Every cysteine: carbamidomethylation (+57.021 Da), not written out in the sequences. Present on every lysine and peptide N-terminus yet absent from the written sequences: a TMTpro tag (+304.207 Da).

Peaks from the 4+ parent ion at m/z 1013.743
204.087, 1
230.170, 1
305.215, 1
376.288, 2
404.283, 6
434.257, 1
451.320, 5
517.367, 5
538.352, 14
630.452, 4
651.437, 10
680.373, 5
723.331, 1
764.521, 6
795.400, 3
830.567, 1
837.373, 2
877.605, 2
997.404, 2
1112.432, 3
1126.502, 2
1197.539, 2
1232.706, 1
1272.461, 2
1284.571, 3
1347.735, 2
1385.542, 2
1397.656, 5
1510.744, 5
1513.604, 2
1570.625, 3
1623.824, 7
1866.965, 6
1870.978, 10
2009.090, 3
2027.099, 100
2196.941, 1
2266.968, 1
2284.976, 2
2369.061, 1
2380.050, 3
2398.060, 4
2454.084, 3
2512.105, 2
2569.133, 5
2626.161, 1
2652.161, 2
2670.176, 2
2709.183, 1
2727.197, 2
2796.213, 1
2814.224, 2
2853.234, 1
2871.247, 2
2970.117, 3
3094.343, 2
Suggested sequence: ECENCDCLQGFQLTHSLGGGTGSGM(ox)GTLLISK (0.99)
PTMs: oxidation on M25; Cleavages seen: 17 of 31; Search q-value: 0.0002; Protein: Tubulin beta-3 chain (Tubb3, Q4QRB4); Stretches of unproven order: C2-E3, F11-H15, S16-G18, T21-T27
Ions assigned: 305.215 is whole tag, 434.257 is b1, 451.320 is y1, 538.352 is y2, 651.437 is y3, 723.331 is b3, 764.521 is y4, 837.373 is b4, 877.605 is y5, 997.404 is b5, 1112.432 is b6, 1272.461 is b7, 1284.571 is b20²⁺, 1385.542 is b8, 1513.604 is b9, 1570.625 is b10, 2196.941 is b15, 2266.968 is b16-NH3, 2380.050 is b17-NH3, 2454.084 is b18, 2652.161 is b21-NH3, 2709.183 is b22-NH3, 2796.213 is b23-NH3, 2853.234 is b24-NH3

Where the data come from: Source organism: Rattus norvegicus. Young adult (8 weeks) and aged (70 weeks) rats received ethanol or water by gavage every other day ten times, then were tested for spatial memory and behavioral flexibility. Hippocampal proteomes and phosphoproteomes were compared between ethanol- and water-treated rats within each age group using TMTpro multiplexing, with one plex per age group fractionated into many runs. Sample details: material: hippocampus; time: young adult (8 weeks old at start); tmt mix: ethanol gavage and water gavage rats; fraction: 2. Digestion enzyme: trypsin. Data were collected on Q Exactive HF.